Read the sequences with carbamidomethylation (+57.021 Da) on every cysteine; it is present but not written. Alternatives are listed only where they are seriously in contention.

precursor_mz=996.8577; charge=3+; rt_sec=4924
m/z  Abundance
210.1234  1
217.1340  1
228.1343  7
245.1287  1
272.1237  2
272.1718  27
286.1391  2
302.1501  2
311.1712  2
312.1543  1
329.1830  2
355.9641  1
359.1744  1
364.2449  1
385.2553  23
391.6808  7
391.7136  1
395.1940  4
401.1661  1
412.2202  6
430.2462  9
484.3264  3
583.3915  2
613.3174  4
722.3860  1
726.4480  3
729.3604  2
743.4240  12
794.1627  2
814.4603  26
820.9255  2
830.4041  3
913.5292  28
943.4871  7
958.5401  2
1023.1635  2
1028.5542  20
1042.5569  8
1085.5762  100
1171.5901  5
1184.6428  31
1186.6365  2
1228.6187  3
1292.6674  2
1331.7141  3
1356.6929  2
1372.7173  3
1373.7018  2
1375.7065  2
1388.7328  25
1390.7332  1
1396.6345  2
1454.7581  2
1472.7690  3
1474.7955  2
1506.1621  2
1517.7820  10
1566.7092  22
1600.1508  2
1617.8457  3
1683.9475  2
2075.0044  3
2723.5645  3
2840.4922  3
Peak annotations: y2 (272.1718) | y3 (385.2553) | y4 (484.3264) | y5 (583.3915) | y6 (743.4240) | y7 (814.4603) | y8 (913.5292) | y9 (1028.5542) | y10 (1085.5762) | y11 (1184.6428) | y12 (1331.7141) | y13 (1388.7328) | y14 (1517.7820) | b2 (228.1343) | b3 (329.1830) | b13 (1372.7173) | b2-H2O (210.1234) | b3-H2O (311.1712) | b3-NH3 (312.1543) | b4-H2O (412.2202) | b14-NH3 (1454.7581) | b18-H2O++ (943.4871) | int. PF-CO (217.1340) | int. PF (245.1287) | int. VGD (272.1237) | int. VEG (286.1391) | int. PFG (302.1501) | int. CVV (359.1744) | int. PSDT (401.1661) | int. PFGK (430.2462) | int. PSDTLV (613.3174)
Proposed sequence: QVTTPFGKPSDTLVEGFVGDVACVVLPR (almost certain, 99%)
Modifications: only the fixed ones | Formula: C134H214N34O41S | Explained intensity: 78% | Protein: S-methyl-5'-thioadenosine phosphorylase (I0B503) | Residues: 27-54 | Protein's organism: Schistosoma mansoni | Measured neutral mass: 2987.551 Da | Order not fixed by the main ion series: Q1-V2, T4-L13, P27-R28

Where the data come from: This sample is of Schistosoma mansoni origin. Experimental condition: material: esophageal fragment; time: adult, 45 days after mouse infection. Digestion of the proteins employed trypsin.